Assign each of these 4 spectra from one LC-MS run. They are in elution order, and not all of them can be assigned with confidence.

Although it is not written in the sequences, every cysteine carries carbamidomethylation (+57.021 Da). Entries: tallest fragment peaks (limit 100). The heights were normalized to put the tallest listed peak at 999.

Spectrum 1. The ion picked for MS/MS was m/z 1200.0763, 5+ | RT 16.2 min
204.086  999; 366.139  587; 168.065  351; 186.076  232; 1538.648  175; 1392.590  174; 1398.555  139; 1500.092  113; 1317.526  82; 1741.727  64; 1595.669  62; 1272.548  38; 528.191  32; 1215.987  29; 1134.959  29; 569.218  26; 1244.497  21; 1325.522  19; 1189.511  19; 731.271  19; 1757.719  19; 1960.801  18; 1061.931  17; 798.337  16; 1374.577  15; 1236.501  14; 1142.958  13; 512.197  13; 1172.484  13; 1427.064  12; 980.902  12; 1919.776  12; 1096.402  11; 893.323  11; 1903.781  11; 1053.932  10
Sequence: not identified

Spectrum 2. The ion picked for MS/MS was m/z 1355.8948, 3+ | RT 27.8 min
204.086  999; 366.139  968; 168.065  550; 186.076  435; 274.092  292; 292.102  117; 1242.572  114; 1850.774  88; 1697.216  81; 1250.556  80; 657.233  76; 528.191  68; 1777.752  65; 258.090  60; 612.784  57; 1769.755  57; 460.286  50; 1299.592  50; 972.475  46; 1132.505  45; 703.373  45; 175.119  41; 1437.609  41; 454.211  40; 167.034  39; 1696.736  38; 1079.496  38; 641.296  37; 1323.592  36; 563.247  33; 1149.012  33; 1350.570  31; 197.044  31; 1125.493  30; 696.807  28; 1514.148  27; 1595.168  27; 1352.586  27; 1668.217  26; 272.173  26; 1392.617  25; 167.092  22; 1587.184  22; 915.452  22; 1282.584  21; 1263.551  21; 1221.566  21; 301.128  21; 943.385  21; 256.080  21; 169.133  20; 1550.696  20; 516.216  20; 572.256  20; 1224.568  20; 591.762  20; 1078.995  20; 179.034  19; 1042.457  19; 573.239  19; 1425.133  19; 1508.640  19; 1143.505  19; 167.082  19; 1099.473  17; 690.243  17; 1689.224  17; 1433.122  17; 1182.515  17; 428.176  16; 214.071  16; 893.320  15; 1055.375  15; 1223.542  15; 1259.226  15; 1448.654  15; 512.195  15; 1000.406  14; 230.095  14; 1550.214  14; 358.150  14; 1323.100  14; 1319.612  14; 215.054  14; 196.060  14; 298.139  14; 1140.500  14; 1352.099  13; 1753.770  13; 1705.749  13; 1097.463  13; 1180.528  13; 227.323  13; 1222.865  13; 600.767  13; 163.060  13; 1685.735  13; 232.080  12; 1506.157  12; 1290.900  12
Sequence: MEEPQAAADVSLHNFSAR carrying about 2093 Da of N-glycan of unsettled composition, 90%
Annotation: 168.07 (HexNAc-2H2O oxonium); 175.12 (y1); 186.08 (HexNAc-H2O oxonium); 204.09 (HexNAc oxonium); 366.14 (HexHexNAc oxonium); 512.20 (HexHexNAcFuc oxonium); 528.19 (Hex2HexNAc oxonium); 943.39 (b9); 1042.46 (b10); 1224.57 (b12-H2O); 1242.57 (b12); 1352.10 (Y4^2); 1433.12 (Y5^2)

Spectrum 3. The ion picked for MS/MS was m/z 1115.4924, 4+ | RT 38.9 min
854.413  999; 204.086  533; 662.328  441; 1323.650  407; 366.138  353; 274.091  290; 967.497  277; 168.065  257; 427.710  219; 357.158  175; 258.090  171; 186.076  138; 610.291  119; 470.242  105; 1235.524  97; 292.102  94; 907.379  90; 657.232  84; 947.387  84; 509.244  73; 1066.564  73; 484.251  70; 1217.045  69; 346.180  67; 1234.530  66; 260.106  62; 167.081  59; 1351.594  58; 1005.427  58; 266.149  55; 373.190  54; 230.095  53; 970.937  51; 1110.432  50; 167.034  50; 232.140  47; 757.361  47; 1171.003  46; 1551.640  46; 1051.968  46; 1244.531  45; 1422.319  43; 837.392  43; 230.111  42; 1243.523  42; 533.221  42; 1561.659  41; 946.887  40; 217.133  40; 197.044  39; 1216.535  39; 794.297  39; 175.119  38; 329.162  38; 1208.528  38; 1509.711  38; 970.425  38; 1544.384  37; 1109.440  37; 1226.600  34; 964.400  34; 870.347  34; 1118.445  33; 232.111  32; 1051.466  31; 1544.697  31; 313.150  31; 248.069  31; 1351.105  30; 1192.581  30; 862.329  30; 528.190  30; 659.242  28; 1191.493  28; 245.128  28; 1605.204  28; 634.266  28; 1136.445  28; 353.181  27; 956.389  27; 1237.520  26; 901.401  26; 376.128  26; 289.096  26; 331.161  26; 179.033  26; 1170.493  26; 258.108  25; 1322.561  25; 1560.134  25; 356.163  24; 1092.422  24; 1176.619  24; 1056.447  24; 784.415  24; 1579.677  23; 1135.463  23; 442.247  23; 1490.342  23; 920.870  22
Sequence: no confident match

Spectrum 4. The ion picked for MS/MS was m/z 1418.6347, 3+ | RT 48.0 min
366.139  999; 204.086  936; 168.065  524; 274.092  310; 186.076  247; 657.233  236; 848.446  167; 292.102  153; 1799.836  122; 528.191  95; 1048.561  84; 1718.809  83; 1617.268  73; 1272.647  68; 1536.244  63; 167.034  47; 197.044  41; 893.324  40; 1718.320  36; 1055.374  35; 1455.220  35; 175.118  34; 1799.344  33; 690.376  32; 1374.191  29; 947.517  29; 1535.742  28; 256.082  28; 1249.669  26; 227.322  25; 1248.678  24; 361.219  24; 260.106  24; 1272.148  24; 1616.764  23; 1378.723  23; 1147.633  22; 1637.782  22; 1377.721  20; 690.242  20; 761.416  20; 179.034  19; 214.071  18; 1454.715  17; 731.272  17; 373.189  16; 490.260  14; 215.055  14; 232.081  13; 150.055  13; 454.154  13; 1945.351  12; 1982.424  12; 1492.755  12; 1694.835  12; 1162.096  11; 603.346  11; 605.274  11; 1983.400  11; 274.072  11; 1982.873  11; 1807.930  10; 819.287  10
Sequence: KLQHFHRTVLNFSSATDLLCR, glycosylated (about 1711 Da of glycan, composition uncertain), 90%
Annotation: 168.07 (HexNAc-2H2O oxonium); 175.12 (y1); 186.08 (HexNAc-H2O oxonium); 204.09 (HexNAc oxonium); 274.09 (NeuAc-H2O oxonium); 292.10 (NeuAc oxonium); 366.14 (HexHexNAc oxonium); 528.19 (Hex2HexNAc oxonium); 657.23 (HexHexNAcNeuAc oxonium); 761.42 (b12^2); 947.52 (b7); 1048.56 (b8); 1147.63 (b9); 1272.15 (Y0^2); 1272.65 (Y0^2 M+1); 1718.32 (Y5^2); 1718.81 (Y5^2 M+1)

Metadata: Proteolytic enzyme: trypsin. Fragmentation type: HCD.